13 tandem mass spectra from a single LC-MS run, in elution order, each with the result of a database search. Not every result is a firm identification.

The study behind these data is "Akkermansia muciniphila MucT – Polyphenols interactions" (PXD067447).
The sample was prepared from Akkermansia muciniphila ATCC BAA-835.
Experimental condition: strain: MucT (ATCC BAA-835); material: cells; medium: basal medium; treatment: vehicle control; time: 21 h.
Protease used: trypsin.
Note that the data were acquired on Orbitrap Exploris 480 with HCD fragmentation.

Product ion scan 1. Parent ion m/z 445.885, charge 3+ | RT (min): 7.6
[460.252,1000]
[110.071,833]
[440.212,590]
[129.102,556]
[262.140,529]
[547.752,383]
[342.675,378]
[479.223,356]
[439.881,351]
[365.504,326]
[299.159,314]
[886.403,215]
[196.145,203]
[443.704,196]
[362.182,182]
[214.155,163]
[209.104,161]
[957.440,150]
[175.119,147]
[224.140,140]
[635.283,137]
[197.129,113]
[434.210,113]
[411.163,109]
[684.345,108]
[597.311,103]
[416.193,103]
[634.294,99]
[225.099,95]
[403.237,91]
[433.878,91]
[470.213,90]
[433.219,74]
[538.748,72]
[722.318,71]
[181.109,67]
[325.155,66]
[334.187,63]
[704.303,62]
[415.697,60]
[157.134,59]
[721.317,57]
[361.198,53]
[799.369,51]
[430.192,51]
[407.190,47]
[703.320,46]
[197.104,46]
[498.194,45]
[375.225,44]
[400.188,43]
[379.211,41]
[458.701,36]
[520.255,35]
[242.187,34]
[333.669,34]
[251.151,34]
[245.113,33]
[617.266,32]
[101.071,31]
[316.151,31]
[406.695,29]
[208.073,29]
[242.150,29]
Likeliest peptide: QLHASDSHGVER (0.99)
Measured neutral mass: 1334.633 Da
Peak assignments: 101.071 [a1] | 110.071 [imm. H] | 175.119 [y1] | 181.109 [HA-CO internal] | 197.104 [SH-CO internal] | 209.104 [HA internal] | 214.155 [a2] | 224.140 [b2-H2O] | 225.099 [SH internal] | 242.150 [b2] | 251.151 [LH internal] | 299.159 [y5 2+] | 333.669 [y6-H2O 2+] | 342.675 [y6 2+] | 361.198 [b3-H2O] | 362.182 [b3-NH3] | 365.504 [y10 3+] | 379.211 [b3] | 400.188 [y7 2+] | 411.163 [HASD internal] | 430.192 [b8-NH3 2+] | 433.219 [b4-NH3] | 439.881 [precursor-H2O 3+] | 440.212 [precursor-NH3 3+] | 443.704 [y8 2+] | 458.701 [b9-NH3 2+] | 460.252 [y4] | 470.213 [y9-H2O 2+] | 479.223 [y9 2+] | 520.255 [b5-NH3] | 538.748 [y10-H2O 2+] | 547.752 [y10 2+] | 597.311 [y5] | 634.294 [b6-H2O] | 635.283 [b6-NH3] | 684.345 [y6] | 799.369 [y7] | 886.403 [y8] | 957.440 [y9]

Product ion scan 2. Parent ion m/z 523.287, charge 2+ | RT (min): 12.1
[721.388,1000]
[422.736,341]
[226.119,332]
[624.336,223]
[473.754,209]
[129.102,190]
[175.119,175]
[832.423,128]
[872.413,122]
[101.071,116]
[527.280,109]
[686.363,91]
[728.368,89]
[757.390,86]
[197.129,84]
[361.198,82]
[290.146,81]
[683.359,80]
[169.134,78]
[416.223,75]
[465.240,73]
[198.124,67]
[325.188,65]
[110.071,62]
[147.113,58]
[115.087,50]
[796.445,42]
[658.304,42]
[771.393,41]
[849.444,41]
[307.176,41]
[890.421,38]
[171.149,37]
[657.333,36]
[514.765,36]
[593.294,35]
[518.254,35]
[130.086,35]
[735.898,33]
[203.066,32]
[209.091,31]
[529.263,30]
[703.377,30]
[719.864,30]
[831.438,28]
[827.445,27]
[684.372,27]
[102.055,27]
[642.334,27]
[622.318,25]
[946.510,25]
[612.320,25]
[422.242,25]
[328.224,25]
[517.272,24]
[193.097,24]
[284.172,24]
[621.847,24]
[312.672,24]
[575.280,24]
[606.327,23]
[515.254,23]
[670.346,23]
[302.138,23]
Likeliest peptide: VPQPPPGPEK (0.99)
Measured neutral mass: 1044.559 Da
Peak assignments: 101.071 [imm. Q] | 102.055 [imm. E] | 129.102 [y1-H2O] | 130.086 [y1-NH3] | 147.113 [y1] | 169.134 [a2] | 197.129 [b2] | 198.124 [PQ-CO internal] | 226.119 [PQ internal] | 307.176 [b3-H2O] | 312.672 [y6 2+] | 325.188 [b3] | 361.198 [y7 2+] | 416.223 [y8-H2O 2+] | 422.242 [b4] | 465.240 [y9-NH3 2+] | 473.754 [y9 2+] | 527.280 [y5] | 575.280 [PPPGPE internal] | 606.327 [y6-H2O] | 624.336 [y6] | 703.377 [y7-H2O] | 721.388 [y7] | 831.438 [y8-H2O] | 832.423 [y8-NH3] | 849.444 [y8] | 946.510 [y9]

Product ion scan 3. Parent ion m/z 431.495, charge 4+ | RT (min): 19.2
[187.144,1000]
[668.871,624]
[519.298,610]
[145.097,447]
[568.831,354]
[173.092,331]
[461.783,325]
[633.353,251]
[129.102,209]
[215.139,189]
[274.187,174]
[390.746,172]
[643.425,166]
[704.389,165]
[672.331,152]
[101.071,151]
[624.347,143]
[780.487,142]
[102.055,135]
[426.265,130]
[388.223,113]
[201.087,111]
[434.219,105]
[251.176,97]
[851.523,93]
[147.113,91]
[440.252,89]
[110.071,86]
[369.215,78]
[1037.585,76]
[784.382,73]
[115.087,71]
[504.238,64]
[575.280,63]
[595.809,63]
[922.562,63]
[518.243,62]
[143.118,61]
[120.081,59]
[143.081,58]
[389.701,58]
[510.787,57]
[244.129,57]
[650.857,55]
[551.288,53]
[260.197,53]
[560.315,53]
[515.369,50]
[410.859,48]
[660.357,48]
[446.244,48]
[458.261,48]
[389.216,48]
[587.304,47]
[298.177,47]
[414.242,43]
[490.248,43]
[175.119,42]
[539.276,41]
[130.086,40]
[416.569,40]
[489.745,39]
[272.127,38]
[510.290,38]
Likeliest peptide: TLTAAEVDAAHQRVLK (0.99)
Measured neutral mass: 1721.951 Da
Peak assignments: 101.071 [imm. Q] | 102.055 [imm. E] | 110.071 [imm. H] | 115.087 [AA-CO internal] | 129.102 [y1-H2O] | 130.086 [y1-NH3] | 143.081 [AA internal] | 145.097 [TA-CO internal] | 147.113 [y1] | 173.092 [TA internal] | 187.144 [a2] | 201.087 [AE internal] | 215.139 [b2] | 244.129 [TAA internal] | 260.197 [y2] | 272.127 [AAE internal] | 298.177 [b3-H2O] | 369.215 [b4-H2O] | 390.746 [y6 2+] | 426.265 [y7 2+] | 440.252 [b5-H2O] | 458.261 [b5] | 461.783 [y8 2+] | 510.290 [y9-H2O 2+] | 510.787 [y9-NH3 2+] | 515.369 [y4] | 519.298 [y9 2+] | 560.315 [y10-NH3 2+] | 568.831 [y10 2+] | 587.304 [b6] | 624.347 [y11-H2O 2+] | 633.353 [y11 2+] | 643.425 [y5] | 660.357 [y12-NH3 2+] | 668.871 [y12 2+] | 704.389 [y13 2+] | 780.487 [y6] | 851.523 [y7] | 922.562 [y8] | 1037.585 [y9]

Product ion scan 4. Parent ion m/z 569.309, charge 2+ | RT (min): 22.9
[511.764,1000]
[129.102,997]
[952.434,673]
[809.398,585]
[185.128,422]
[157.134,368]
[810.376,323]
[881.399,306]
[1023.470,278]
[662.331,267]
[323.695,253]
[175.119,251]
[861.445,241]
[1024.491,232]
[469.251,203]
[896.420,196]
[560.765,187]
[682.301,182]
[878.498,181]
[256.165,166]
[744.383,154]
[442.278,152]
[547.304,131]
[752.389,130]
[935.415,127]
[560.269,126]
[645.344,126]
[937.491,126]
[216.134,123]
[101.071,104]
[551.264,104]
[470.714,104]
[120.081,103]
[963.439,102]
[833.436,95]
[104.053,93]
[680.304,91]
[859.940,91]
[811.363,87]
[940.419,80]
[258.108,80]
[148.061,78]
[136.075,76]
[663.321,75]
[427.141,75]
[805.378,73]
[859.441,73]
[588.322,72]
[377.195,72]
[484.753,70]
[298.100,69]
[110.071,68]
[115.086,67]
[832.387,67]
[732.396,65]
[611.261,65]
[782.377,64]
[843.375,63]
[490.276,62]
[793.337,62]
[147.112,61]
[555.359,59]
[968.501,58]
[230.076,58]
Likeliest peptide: LSKFDMQLR (0.99)
Measured neutral mass: 1136.603 Da
Peak assignments: 101.071 [imm. Q] | 104.053 [imm. M] | 120.081 [imm. F] | 175.119 [y1] | 469.251 [y7 2+] | 547.304 [y4] | 662.331 [y5] | 809.398 [y6] | 937.491 [y7]

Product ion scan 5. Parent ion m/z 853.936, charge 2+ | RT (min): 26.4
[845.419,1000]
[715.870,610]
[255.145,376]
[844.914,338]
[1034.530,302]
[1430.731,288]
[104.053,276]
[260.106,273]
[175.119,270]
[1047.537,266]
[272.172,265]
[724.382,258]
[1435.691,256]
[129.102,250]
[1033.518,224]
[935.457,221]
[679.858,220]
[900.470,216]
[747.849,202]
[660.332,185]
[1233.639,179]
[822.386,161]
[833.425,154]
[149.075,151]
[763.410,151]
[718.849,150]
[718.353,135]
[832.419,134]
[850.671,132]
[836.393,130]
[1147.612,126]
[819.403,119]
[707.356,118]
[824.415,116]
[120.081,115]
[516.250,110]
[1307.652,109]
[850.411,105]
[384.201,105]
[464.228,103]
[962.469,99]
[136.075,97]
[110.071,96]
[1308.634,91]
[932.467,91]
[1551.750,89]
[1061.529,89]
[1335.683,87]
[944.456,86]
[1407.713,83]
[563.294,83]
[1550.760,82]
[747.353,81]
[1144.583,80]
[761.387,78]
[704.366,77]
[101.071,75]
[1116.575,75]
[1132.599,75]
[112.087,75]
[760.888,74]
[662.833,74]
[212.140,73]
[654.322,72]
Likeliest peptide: MQPFRFHSIYQPR (0.70) or MQPFRFHSLYQPR (0.30)
The sequence fits with Ile and with Leu.
Measured neutral mass: 1705.857 Da
Peak assignments, taking the likeliest candidate: 101.071 [imm. Q] | 104.053 [imm. M] | 110.071 [imm. H] | 112.087 [imm. R-NH3] | 120.081 [imm. F] | 136.075 [imm. Y] | 175.119 [y1] | 255.145 [y2-NH3] | 260.106 [b2] | 272.172 [y2] | 516.250 [b8 2+] | 563.294 [y4] | 654.322 [b10 2+] | 660.332 [b5] | 715.870 [y11-NH3 2+] | 718.353 [b11 2+] | 718.849 [b11 2+ iso1] | 724.382 [y11 2+] | 763.410 [y6] | 845.419 [precursor-NH3 2+] | 900.470 [y7] | 944.456 [b7] | 1047.537 [y8] | 1430.731 [y11-NH3] | 1435.691 [b11]
Probable second peptide in the scan: GEGQGMLVLDKDMSAR/2 at m/z 853.91, with 464.228 [y4] | 935.457 [y8] | 1034.530 [y9] | 1147.612 [y10] | 1335.683 [y12]

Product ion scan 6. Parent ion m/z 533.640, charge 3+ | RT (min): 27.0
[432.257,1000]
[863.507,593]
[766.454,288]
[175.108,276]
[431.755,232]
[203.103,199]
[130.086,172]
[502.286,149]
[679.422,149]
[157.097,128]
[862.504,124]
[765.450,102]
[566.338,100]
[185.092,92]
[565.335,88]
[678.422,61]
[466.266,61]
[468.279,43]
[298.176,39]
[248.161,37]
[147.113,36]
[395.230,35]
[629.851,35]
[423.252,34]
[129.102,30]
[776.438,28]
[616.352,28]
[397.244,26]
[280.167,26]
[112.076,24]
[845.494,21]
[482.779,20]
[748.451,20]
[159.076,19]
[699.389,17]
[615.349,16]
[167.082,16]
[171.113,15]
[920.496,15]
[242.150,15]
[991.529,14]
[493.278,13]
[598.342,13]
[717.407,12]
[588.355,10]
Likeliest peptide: VAAVPGIAFGNDKAIR (0.90)
Measured neutral mass: 1597.898 Da
Peak assignments: 171.113 [b2] | 242.150 [b3] | 629.851 [y12 2+] | 679.422 [b8] | 920.496 [y8] | 991.529 [y9]
Probable second peptide in the scan: TTPSIVAFTK/2 at m/z 532.80, with 147.113 [y1] | 203.103 [b2] | 248.161 [y2] | 395.230 [y3] | 466.266 [y4] | 565.335 [y5] | 678.422 [y6] | 765.450 [y7] | 862.504 [y8]

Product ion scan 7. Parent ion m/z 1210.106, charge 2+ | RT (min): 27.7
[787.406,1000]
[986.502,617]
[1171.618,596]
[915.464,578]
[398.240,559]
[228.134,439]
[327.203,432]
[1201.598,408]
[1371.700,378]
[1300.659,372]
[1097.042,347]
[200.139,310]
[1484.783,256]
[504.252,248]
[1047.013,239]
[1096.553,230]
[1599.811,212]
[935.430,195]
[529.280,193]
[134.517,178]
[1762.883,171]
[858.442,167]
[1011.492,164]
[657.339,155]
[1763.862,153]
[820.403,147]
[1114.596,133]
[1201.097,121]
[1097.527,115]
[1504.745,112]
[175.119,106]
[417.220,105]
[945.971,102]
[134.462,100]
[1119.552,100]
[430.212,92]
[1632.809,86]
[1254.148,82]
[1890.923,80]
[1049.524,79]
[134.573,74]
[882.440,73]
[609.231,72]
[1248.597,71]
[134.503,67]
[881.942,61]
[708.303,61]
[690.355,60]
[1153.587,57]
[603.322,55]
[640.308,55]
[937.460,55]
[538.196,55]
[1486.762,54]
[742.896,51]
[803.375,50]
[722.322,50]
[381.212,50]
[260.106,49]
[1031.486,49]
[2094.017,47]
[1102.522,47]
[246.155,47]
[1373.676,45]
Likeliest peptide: NIVAMQYDLAEGKAGAPSVSGNAR (0.99)
Measured neutral mass: 2418.197 Da
Peak assignments: 175.119 [y1] | 200.139 [a2] | 228.134 [b2] | 246.155 [y2] | 260.106 [MQ internal] | 327.203 [b3] | 381.212 [b4-NH3] | 398.240 [b4] | 417.220 [y4] | 430.212 [VAMQ internal] | 504.252 [y5] | 529.280 [b5] | 538.196 [MQYD internal] | 603.322 [y6] | 640.308 [b6-NH3] | 657.339 [b6] | 690.355 [y7] | 742.896 [y16 2+] | 787.406 [y8] | 803.375 [b7-NH3] | 820.403 [b7] | 858.442 [y9] | 881.942 [y18 2+] | 882.440 [y18 2+ iso1] | 915.464 [y10] | 935.430 [b8] | 937.460 [y19-NH3 2+] | 945.971 [y19 2+] | 986.502 [y11] | 1011.492 [y20 2+] | 1031.486 [b9-NH3] | 1047.013 [y21 2+] | 1102.522 [b10-NH3] | 1114.596 [y12] | 1119.552 [b10] | 1171.618 [y13] | 1201.097 [precursor-H2O 2+] | 1201.598 [precursor-NH3 2+] | 1248.597 [b11] | 1300.659 [y14] | 1371.700 [y15] | 1484.783 [y16] | 1504.745 [b14] | 1599.811 [y17] | 1632.809 [b16] | 1762.883 [y18] | 1890.923 [y19]

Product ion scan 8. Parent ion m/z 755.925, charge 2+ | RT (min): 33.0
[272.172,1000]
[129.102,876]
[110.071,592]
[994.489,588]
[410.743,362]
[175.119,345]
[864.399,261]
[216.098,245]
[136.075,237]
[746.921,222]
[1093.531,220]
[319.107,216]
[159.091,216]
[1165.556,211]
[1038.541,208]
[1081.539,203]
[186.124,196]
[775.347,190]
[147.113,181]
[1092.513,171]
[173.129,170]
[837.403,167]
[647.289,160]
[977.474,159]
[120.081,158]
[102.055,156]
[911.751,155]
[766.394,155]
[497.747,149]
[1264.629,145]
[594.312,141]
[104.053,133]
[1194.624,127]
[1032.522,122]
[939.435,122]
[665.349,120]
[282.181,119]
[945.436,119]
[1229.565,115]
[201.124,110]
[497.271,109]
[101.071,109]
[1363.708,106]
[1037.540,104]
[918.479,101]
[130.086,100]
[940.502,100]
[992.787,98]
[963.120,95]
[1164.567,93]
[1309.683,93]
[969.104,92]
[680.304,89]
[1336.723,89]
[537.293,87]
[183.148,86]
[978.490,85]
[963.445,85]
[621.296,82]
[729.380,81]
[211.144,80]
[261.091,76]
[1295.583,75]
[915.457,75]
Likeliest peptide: VSLLYDRFAGLTR (0.60) or something unlisted (0.40)
Measured neutral mass: 1509.835 Da
Peak assignments: 120.081 [imm. F] | 136.075 [imm. Y] | 175.119 [y1] | 282.181 [b3-H2O] | 410.743 [y7 2+] | 746.921 [precursor-H2O 2+] | 918.479 [y8-NH3] | 1081.539 [y9-NH3] | 1194.624 [y10-NH3] | 1336.723 [b12]

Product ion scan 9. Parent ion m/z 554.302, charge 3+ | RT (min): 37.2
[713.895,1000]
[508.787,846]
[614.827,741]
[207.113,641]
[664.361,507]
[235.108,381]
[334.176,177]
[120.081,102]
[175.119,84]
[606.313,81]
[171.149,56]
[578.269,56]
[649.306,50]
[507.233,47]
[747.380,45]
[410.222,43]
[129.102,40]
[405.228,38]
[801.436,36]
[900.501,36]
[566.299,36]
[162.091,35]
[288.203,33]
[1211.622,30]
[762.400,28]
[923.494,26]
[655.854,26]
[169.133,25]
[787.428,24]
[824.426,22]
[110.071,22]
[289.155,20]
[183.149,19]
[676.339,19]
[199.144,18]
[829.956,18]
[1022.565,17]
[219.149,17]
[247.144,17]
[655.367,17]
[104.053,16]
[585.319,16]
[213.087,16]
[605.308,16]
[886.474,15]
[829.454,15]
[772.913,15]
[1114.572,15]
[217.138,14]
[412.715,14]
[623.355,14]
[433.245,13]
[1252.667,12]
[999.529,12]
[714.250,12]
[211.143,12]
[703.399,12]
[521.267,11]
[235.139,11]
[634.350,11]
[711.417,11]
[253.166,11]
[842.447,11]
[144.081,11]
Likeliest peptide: SFVVPDLRAAAEVMR (0.99)
Measured neutral mass: 1659.884 Da
Peak assignments: 104.053 [imm. M] | 120.081 [imm. F] | 171.149 [VV-CO internal] | 175.119 [y1] | 199.144 [VV internal] | 207.113 [a2] | 213.087 [PD internal] | 219.149 [FV-CO internal] | 235.108 [b2] | 247.144 [FV internal] | 334.176 [b3] | 405.228 [y3] | 433.245 [b4] | 508.787 [y9 2+] | 566.299 [y10 2+] | 605.308 [y5] | 606.313 [y11-NH3 2+] | 614.827 [y11 2+] | 655.854 [y12-NH3 2+] | 664.361 [y12 2+] | 676.339 [y6] | 713.895 [y13 2+] | 747.380 [y7] | 787.428 [y14 2+] | 1114.572 [y10-NH3] | 1211.622 [y11-NH3]

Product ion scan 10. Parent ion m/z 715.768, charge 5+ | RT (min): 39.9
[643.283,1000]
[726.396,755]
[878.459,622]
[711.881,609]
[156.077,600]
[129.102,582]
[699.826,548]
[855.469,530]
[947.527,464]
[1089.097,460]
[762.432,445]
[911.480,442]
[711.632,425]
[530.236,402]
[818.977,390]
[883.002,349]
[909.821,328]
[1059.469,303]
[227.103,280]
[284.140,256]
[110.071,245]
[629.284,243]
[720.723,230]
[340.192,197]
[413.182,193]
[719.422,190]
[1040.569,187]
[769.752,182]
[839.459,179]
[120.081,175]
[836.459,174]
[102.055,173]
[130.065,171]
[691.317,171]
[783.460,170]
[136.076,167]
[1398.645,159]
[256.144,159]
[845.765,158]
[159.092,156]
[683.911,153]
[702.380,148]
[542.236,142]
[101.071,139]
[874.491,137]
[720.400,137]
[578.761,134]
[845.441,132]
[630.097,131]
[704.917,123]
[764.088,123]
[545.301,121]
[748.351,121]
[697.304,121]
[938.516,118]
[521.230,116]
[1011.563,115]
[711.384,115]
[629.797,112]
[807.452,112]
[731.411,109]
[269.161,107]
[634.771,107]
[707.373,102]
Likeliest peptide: TTHYGHFTNPELPWEQLDETRLASLKQLLH (0.90)
Measured neutral mass: 3573.804 Da
Peak assignments: 101.071 [imm. Q] | 102.055 [imm. E] | 110.071 [imm. H] | 120.081 [imm. F] | 136.076 [imm. Y] | 156.077 [y1] | 159.092 [imm. W] | 227.103 [PE internal] | 256.144 [PW-CO internal] | 269.161 [y2] | 284.140 [PW internal] | 413.182 [PWE internal] | 521.230 [b9-H2O 2+] | 530.236 [b9 2+] | 542.236 [b5-H2O] | 578.761 [b10 2+] | 634.771 [b11-NH3 2+] | 643.283 [b11 2+] | 691.317 [b12-NH3 2+] | 697.304 [b6] | 699.826 [b12 2+] | 704.917 [y12 2+] | 726.396 [y18 3+] | 748.351 [b13 2+] | 762.432 [y13 2+] | 764.088 [y19 3+] | 818.977 [y14 2+] | 839.459 [y21 3+] | 874.491 [y15-NH3 2+] | 883.002 [y15 2+] | 938.516 [y16-H2O 2+] | 947.527 [y16 2+] | 1040.569 [y17 2+] | 1059.469 [b9] | 1089.097 [y18 2+] | 1398.645 [b12]

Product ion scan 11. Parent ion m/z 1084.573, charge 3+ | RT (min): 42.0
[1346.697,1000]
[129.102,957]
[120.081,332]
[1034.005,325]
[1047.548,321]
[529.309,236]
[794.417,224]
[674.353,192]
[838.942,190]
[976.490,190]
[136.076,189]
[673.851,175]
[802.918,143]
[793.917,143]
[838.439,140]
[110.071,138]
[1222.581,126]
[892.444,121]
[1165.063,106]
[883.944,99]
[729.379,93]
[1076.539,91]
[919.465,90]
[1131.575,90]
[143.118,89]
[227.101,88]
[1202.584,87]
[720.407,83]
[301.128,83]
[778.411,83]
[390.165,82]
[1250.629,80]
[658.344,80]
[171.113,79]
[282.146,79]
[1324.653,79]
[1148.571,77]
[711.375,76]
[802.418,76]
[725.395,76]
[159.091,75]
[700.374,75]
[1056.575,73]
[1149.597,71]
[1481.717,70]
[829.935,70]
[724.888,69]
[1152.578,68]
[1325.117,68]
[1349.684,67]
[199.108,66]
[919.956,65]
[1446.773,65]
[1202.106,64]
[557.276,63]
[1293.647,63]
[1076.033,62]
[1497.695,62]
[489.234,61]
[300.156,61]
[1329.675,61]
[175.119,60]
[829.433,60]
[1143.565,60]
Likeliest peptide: AVGSLETAYKPFLASSALVPTTPTAFQNELK (0.90)
Measured neutral mass: 3250.697 Da
Peak assignments: 120.081 [imm. F] | 129.102 [y1-H2O] | 136.076 [imm. Y] | 143.118 [a2] | 171.113 [b2] | 282.146 [PTT-H2O internal] | 300.156 [PTT internal] | 658.344 [b7] | 673.851 [y12 2+] | 674.353 [y12 2+ iso1] | 724.888 [b14 2+] | 725.395 [b14 2+ iso1] | 729.379 [b8] | 778.411 [y6] | 802.918 [b16-H2O 2+] | 838.439 [b17-H2O 2+] | 838.942 [b17-H2O 2+ iso1] | 892.444 [b9] | 1047.548 [y9] | 1131.575 [y10-NH3] | 1329.675 [y12-NH3] | 1346.697 [y12]

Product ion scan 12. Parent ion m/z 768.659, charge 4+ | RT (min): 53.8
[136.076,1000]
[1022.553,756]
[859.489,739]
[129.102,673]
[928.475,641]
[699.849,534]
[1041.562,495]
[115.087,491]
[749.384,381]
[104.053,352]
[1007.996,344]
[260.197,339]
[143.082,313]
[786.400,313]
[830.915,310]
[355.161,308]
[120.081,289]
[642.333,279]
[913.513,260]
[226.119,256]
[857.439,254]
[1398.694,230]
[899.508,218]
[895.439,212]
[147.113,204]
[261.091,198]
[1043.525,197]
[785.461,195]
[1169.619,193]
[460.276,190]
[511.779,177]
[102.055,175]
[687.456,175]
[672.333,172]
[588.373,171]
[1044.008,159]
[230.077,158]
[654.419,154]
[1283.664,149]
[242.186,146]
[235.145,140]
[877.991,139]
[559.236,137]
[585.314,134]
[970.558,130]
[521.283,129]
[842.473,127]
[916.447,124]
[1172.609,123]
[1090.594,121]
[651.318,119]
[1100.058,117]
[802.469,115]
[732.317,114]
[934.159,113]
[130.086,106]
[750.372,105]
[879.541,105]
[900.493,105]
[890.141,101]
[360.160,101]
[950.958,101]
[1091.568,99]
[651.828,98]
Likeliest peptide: RLGVRESLEDQTMNMAKAAAALIEANIR (0.60) or something unlisted (0.40)
Measured neutral mass: 3070.607 Da
Peak assignments: 102.055 [imm. E] | 104.053 [imm. M] | 642.333 [b11 2+] | 786.400 [b22 3+] | 970.558 [y9] | 1007.996 [y19-NH3 2+] | 1283.664 [b11]

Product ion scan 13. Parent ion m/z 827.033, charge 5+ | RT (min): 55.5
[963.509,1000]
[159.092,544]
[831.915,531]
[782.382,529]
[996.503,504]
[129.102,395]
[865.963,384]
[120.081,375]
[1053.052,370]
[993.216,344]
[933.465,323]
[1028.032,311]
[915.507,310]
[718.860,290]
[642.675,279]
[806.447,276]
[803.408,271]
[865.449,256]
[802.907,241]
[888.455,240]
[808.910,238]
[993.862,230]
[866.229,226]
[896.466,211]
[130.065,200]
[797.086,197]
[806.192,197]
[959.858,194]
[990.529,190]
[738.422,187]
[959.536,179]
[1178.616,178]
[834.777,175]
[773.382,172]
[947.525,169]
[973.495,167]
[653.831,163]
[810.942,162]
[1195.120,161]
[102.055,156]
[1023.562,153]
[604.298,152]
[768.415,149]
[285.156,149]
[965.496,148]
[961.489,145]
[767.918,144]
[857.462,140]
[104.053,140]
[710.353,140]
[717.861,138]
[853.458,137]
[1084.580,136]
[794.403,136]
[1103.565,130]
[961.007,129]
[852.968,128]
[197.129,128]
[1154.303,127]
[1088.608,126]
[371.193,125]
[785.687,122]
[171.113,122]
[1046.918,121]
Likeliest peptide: HSHEKEFIQAVQEVLSTIEPVLAANSKYEDHAILER (0.90)
Measured neutral mass: 4130.129 Da
Peak assignments: 102.055 [imm. E] | 120.081 [imm. F] | 285.156 [y7 3+] | 604.298 [b10 2+] | 642.675 [y17 3+] | 653.831 [b11 2+] | 717.861 [b12 2+] | 738.422 [y6] | 773.382 [y13 2+] | 782.382 [b13 2+] | 808.910 [y14 2+] | 831.915 [b14 2+] | 853.458 [y7] | 865.449 [y15 2+] | 888.455 [b15 2+] | 963.509 [y17 2+] | 973.495 [b17-H2O 2+] | 1028.032 [y18 2+] | 1084.580 [y19 2+] | 1103.565 [b19 2+] | 1178.616 [y21 2+]